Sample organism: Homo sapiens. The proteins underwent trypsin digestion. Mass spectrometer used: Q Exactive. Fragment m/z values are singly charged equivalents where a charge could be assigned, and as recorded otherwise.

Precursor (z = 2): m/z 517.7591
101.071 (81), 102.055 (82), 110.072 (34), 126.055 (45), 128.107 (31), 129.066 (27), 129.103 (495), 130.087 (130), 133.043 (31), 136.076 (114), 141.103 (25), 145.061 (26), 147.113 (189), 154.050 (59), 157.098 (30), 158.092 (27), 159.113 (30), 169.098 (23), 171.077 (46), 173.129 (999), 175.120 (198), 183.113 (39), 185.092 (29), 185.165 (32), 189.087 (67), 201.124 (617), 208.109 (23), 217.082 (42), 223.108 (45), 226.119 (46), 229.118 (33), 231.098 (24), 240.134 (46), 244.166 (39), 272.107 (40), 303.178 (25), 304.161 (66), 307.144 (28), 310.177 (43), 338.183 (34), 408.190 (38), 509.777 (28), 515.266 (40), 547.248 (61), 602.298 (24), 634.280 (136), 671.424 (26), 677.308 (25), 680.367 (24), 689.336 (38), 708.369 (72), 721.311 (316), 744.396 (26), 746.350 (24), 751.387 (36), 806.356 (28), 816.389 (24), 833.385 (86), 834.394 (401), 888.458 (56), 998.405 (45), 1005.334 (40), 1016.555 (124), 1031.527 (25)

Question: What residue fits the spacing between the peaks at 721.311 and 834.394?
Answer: The distance between the peaks is 113.083, which fits the residue mass of leucine or isoleucine (L/I), 113.084.

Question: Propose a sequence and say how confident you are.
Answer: TVISSGGEER
Estimated probability: 0.99
Not ruled out: none

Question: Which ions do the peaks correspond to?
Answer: imm. E = 102.06; int. SG = 145.06; y1-NH3 = 158.09; a2 = 173.13; y1 = 175.12; b2-H2O = 183.11; b2 = 201.12; y2 = 304.16; y5 = 547.25; y6 = 634.28; y7 = 721.31; y8-H2O = 816.39; y8 = 834.39

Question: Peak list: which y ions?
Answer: y1, y2, y5, y6, y7 and y8.

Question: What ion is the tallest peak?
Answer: Peak m/z 173.129 -> a2: the first 2 residues (TV), charge 1+, minus CO.

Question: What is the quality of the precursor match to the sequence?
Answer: Error in ppm: -0.3 (calculated m/z 517.7593).